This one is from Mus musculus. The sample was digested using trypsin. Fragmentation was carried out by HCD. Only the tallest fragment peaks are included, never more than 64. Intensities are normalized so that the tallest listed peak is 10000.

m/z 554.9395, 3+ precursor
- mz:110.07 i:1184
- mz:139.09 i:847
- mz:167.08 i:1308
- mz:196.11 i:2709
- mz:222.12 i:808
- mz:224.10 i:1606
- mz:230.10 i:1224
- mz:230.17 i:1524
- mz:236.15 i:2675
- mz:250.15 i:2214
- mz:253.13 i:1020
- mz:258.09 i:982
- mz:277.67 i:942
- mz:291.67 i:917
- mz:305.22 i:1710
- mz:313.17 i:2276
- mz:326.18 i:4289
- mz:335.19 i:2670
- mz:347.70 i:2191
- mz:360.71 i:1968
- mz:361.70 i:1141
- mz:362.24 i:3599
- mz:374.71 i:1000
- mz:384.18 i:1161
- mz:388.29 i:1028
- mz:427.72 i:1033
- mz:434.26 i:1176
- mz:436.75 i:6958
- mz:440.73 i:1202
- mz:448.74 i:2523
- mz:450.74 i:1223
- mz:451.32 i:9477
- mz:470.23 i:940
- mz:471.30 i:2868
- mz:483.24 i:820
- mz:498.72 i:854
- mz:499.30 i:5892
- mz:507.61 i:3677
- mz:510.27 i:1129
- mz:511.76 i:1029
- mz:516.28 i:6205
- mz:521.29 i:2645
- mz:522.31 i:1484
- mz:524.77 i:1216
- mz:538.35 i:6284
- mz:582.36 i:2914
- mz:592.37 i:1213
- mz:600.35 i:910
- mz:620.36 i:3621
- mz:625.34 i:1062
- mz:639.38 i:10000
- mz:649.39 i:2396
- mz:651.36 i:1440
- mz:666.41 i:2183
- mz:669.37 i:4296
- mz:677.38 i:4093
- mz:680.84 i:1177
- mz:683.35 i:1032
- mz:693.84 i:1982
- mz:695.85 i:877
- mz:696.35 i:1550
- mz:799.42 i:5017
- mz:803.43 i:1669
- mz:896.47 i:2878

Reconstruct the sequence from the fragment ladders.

For the precursor at m/z 554.9395 in charge state 3+, the neutral mass is 1661.797 Da.

The y-ion series, read from the C-terminus, with a start of 19.018 (water plus a proton):
y1 451.32: +432.30 = K(+304.21)
y2 582.36: +131.04 = M
y3 639.38: +57.02 = G
y4 799.42: +160.04 = C(+57.02)
y5 896.47: +97.05 = P
From the last y ion up to MH+: 766.33 = an unread stretch

b series, read from the N-terminus, beginning at a proton (1.007):
b1 362.24: +361.23 = G with the terminal +304.21
b2 499.30: +137.06 = H
b3 600.35: +101.05 = T

Given the precursor mass, the b ion at 600.35 and the y ion at 896.47 break bonds that are 166.99 apart: S(+79.97)

The peptide matched here is [+304.2071]-GHTS[+79.9663]PC[+57.0215]GMK[+304.2071]; its mass is calculated as 1661.792 Da.

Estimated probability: 0.95
Also possible: [+304.2071]-GHT[+79.9663]SPC[+57.0215]GMK[+304.2071] (prob. 0.05)
Peak identities for the first candidate: 110.07: imm H; 250.15: b2^2; 291.67: b3-H2O^2; 305.22: intact tag; 335.19: b4-H3PO4^2; 362.24: b1; 384.18: b4^2; 448.74: y5^2; 451.32: y1; 471.30: a2; 499.30: b2; 582.36: y2; 600.35: b3; 639.38: y3; 669.37: b4-H3PO4; 799.42: y4; 896.47: y5